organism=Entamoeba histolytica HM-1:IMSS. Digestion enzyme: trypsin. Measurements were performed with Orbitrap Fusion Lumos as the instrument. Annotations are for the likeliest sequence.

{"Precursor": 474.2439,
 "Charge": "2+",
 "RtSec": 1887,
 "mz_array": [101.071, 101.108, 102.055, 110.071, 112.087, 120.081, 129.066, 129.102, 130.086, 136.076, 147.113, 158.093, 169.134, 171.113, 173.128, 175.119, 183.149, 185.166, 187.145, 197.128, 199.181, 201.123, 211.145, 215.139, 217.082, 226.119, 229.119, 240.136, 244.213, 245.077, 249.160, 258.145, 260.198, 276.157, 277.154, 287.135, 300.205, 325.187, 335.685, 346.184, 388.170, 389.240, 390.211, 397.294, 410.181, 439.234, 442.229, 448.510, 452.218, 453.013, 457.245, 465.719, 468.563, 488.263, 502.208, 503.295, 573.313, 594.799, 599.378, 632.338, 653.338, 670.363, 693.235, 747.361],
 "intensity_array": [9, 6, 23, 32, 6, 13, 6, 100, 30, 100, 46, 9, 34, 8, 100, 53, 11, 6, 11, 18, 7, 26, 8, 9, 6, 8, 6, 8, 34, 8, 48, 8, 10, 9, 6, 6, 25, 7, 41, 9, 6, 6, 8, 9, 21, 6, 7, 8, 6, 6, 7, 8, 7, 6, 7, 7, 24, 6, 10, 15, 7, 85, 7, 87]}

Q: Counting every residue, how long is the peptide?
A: The peptide has 8 residues.

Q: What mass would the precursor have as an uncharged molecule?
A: Take the m/z, subtract 1.00728, multiply what remains by 2, and you get 946.473 Da.

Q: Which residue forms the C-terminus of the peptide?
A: Arginine (R)

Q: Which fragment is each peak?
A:
y1: 175.119
y3: 390.211
y4: 503.295
y5: 632.338
y6: 747.361
b2: 201.123
y1-NH3: 158.093
a2: 173.128
immonium Q: 101.071
immonium E: 102.055
immonium R-NH3: 112.087

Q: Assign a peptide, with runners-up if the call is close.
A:
1. SIDEIQSR | confident

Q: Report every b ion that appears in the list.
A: b2.